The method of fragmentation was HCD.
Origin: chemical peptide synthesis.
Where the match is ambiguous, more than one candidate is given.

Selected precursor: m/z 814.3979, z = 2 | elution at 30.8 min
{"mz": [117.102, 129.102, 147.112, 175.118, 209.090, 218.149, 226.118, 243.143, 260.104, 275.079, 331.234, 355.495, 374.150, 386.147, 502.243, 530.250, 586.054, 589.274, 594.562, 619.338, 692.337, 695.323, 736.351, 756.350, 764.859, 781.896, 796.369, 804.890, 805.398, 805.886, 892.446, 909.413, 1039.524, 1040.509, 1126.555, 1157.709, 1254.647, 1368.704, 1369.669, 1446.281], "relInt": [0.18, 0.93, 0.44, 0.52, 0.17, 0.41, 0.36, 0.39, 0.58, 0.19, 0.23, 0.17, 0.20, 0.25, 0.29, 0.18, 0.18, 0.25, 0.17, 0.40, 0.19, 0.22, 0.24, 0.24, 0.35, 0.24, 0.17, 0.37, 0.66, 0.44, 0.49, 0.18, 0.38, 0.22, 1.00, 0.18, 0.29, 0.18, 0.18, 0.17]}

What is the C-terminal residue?
K = lysine.

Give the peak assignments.
y_1-H2O (129.102), y_1 (147.112), y_2 (218.149), int. NK (243.143), b_2 (260.104), int. C(+57.02)N (275.079), y_3 (331.234), b_3 (374.150), b_4 (502.243), b_5 (589.274), y_6 (619.338), b_6 (736.351), y_13-NH3++ (756.350), y_13++ (764.859), precursor-H2O++ (805.398), precursor-NH3++ (805.886), y_8 (892.446), y_9 (1039.524), y_10 (1126.555), y_11 (1254.647), y_12 (1368.704)

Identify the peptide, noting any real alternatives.
VC(+57.02)NKSFSWSSNLAK
Confidence in the match: almost certain

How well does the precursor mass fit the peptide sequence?
That is an error of -0.7 ppm, since the calculated m/z is 814.3985.

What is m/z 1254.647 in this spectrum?
m/z 1254.647 corresponds to y_11, i.e. the last 11 residues (KSFSWSSNLAK), charge 1+.